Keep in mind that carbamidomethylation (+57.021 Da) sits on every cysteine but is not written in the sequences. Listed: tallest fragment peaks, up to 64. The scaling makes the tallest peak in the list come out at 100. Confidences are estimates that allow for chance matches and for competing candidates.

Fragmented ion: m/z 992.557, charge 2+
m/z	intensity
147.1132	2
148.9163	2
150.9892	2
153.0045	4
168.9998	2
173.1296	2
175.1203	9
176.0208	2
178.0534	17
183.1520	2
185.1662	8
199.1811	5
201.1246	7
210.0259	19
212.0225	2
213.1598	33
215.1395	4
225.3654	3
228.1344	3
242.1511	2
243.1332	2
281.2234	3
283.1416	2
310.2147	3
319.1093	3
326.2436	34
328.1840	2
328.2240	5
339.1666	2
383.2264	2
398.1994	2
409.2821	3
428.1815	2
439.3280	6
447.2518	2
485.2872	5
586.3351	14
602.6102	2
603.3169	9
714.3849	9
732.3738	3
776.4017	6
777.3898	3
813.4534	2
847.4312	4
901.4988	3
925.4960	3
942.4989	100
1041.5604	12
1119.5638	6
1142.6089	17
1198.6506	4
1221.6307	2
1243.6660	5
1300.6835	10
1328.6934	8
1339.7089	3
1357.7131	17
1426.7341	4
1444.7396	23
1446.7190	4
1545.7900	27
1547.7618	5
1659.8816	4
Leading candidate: IVLITSGGTTVPLENNTVR - 99%
PTMs: none
Share of listed intensity explained: 66%
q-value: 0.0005
Protein's organism: Saccharomyces cerevisiae
Ion assignments: y1 175.12 | y5 603.32 | y8 942.50 | y9 1041.56 | y10 1142.61 | y11 1243.67 | y12 1300.68 | y13 1357.71 | y14 1444.74 | y15 1545.79 | b2 213.16 | b3 326.24 | b4 439.33 | y13-H2O 1339.71 | y14-H2O 1426.73 | a2 185.17 | int. TV-CO 173.13 | int. TV 201.12 | int. IT 215.14 | int. LE 243.13 | int. VPL 310.21 | int. LIT 328.22

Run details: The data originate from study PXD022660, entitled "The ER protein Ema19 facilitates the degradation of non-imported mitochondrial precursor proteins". Species listed for the study: Chlamydomonas reinhardtii and Saccharomyces cerevisiae. The sample: material: cell lysate; medium: full medium with 2% glucose; extract: GFP-Trap co-immunoprecipitation, on-bead tryptic digest. The peptides result from digestion with trypsin. Instrument for these spectra: Q Exactive HF. Charge deconvolution was applied to those fragments whose charge was readable.